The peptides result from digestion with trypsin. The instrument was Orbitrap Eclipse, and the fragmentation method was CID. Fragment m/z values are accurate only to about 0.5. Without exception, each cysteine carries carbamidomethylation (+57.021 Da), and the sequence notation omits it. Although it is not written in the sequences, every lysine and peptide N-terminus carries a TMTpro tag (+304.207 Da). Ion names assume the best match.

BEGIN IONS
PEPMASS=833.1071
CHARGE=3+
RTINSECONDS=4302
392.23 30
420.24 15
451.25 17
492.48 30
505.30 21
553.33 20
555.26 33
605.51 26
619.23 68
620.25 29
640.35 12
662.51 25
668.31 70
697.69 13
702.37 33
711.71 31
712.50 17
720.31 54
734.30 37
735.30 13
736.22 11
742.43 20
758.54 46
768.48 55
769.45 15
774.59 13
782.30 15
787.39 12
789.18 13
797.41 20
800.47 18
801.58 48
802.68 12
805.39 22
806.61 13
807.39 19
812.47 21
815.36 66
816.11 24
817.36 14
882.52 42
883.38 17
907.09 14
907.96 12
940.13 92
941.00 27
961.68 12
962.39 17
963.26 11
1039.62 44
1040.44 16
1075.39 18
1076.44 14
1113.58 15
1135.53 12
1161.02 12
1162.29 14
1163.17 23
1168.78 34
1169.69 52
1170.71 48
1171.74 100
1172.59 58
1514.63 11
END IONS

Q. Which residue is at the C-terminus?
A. R, that is, arginine.

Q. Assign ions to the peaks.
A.
m/z 392.23: a(1)
m/z 420.24: b(1)
m/z 492.48: b(3)²⁺
m/z 605.51: b(5)²⁺
m/z 619.23: y(5)
m/z 620.25: y(5) iso1
m/z 662.51: b(6)²⁺
m/z 734.30: y(6)
m/z 735.30: y(6) iso1
m/z 768.48: b(8)²⁺
m/z 882.52: b(10)²⁺
m/z 940.13: b(11)²⁺
m/z 962.39: y(8)
m/z 963.26: y(8) iso1
m/z 1039.62: y(15)²⁺
m/z 1075.39: y(9)
m/z 1076.44: y(9) iso1
m/z 1162.29: b(15)²⁺
m/z 1514.63: y(13)

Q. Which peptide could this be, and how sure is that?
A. DMKPENVLLDDLGNCR (high, 99%)

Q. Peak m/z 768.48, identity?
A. You are looking at b(8)²⁺ at m/z 768.48, which corresponds to the first 8 residues (DMKPENVL), charge 2+.

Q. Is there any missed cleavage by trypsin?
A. Missed cleavages: none.

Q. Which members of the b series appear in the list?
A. b1, b3, b5, b6, b8, b10, b11 and b15.